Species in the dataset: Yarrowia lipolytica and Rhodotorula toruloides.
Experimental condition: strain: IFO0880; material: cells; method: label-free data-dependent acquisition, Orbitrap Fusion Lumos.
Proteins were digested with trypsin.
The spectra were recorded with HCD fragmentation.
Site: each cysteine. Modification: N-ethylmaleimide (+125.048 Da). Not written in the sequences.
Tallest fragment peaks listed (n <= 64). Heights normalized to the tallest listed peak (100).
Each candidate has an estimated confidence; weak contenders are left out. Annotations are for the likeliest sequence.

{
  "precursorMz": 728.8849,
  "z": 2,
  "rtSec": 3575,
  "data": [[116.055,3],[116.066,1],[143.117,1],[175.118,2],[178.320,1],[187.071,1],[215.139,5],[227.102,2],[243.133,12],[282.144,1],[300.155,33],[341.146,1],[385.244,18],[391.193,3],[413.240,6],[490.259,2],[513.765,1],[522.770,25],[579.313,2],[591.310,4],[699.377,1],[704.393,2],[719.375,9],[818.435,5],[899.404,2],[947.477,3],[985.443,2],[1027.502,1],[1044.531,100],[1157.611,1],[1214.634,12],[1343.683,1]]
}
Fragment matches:
175.118: y1 +R
391.193: y3 +SE
490.259: y4 +V
591.310: y5 +T
704.393: y6 +L
818.435: y7 +N
947.477: y8 +E
1044.531: y9 +P
522.770: y9++
1157.611: y10 +L
579.313: y10++
1214.634: y11 +G
1343.683: y12 +E
243.133: b2 +LE
300.155: b3 +G
413.240: b4 +L
1027.502: y9-NH3
513.765: y9-H2O++
282.144: b3-H2O
215.139: a2
385.244: a4
187.071: internal-EG
227.102: internal-PE
341.146: internal-PEN
Call: LEGLPENLTVSER (prob. 99%)
Modifications: none | Chemical formula: C62H105N17O23 | Calculated mass: 1455.7569 Da | Intensity explained: 93% | Backbone bonds with an ion: 11 of 12 | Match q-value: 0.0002 | Neutral mass: 1455.755 Da